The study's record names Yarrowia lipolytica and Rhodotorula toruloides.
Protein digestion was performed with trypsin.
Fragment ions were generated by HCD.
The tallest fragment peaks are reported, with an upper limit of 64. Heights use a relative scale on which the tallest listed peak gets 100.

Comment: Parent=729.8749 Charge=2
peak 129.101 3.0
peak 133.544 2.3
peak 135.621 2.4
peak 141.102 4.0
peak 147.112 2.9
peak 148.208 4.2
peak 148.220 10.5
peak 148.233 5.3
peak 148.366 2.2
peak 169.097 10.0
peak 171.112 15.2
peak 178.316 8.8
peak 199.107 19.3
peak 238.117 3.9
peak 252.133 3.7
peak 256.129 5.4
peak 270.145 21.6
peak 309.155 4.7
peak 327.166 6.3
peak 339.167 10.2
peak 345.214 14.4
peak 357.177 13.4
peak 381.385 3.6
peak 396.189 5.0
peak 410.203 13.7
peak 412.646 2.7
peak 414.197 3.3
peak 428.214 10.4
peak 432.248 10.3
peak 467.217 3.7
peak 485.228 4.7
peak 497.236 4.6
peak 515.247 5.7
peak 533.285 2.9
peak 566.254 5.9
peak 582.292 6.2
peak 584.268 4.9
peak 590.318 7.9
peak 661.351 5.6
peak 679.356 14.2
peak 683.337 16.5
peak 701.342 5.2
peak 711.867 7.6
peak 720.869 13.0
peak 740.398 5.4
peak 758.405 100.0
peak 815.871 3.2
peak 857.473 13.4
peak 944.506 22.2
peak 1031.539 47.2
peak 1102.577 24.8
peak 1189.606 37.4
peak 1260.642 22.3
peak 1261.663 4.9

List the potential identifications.
TPASASSVPAGTSPTK (prob. 99%)

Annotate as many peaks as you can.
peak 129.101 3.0 y1-H2O
peak 133.544 2.3 ?
peak 135.621 2.4 ?
peak 141.102 4.0 internal PA-CO
peak 147.112 2.9 y1
peak 148.208 4.2 ?
peak 148.220 10.5 ?
peak 148.233 5.3 ?
peak 148.366 2.2 ?
peak 169.097 10.0 internal PA
peak 171.112 15.2 a2
peak 178.316 8.8 ?
peak 199.107 19.3 b2
peak 238.117 3.9 internal PAS-H2O
peak 252.133 3.7 b3-H2O
peak 256.129 5.4 internal PAS
peak 270.145 21.6 b3
peak 309.155 4.7 ?
peak 327.166 6.3 internal PASA
peak 339.167 10.2 b4-H2O
peak 345.214 14.4 y3
peak 357.177 13.4 b4
peak 381.385 3.6 ?
peak 396.189 5.0 ?
peak 410.203 13.7 b5-H2O
peak 412.646 2.7 ?
peak 414.197 3.3 internal PASAS
peak 428.214 10.4 b5
peak 432.248 10.3 y4
peak 467.217 3.7 ?
peak 485.228 4.7 ?
peak 497.236 4.6 b6-H2O
peak 515.247 5.7 b6
peak 533.285 2.9 ?
peak 566.254 5.9 ?
peak 582.292 6.2 ?
peak 584.268 4.9 b7-H2O
peak 590.318 7.9 y6
peak 661.351 5.6 y7
peak 679.356 14.2 y15++
peak 683.337 16.5 b8-H2O
peak 701.342 5.2 b8
peak 711.867 7.6 ?
peak 720.869 13.0 p-H2O++
peak 740.398 5.4 y8-H2O
peak 758.405 100.0 y8
peak 815.871 3.2 ?
peak 857.473 13.4 y9
peak 944.506 22.2 y10
peak 1031.539 47.2 y11
peak 1102.577 24.8 y12
peak 1189.606 37.4 y13
peak 1260.642 22.3 y14
peak 1261.663 4.9 ?

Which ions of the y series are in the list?
y1, y3, y4, y6, y7, y8, y9, y10, y11, y12, y13, y14 and y15.

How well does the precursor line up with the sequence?
A theoretical m/z of 729.8754 puts the error at -0.6 ppm.

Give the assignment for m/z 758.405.
m/z 758.405 = y8; the last 8 residues (PAGTSPTK), charge 1+.